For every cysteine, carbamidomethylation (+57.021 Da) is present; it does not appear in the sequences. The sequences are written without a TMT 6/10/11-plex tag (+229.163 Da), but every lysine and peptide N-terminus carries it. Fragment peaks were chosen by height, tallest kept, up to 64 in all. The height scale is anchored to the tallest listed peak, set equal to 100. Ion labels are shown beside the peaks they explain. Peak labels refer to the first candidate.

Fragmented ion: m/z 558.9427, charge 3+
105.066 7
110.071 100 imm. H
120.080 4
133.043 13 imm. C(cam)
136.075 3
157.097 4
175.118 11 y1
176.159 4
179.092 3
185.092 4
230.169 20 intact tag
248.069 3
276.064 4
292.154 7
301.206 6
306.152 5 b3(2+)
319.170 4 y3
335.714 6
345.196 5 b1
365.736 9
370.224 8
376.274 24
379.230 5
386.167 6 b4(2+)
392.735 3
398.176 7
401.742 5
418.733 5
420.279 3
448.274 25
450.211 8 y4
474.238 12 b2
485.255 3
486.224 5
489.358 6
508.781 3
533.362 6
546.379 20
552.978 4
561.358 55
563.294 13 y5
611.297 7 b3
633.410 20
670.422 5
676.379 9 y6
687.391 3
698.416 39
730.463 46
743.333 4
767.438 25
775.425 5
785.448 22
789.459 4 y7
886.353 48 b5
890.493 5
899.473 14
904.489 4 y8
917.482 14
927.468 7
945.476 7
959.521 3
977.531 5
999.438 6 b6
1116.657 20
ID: DEHCDLILMGSR (0.99)
Modified residues: only the fixed ones
Monoisotopic mass: 1673.8068 Da
Precursor error: -0.3 ppm
Bonds covered: 10 of 11
Protein: UspA domain-containing protein (NEMVEDRAFT_v1g236573, A7RRQ2)
Organism: Nematostella vectensis

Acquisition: The biological source of the sample is Nematostella vectensis. Sample conditions: material: decellularized mesoglea (extracellular matrix). Digestion enzyme: trypsin. Source instrument: Q Exactive.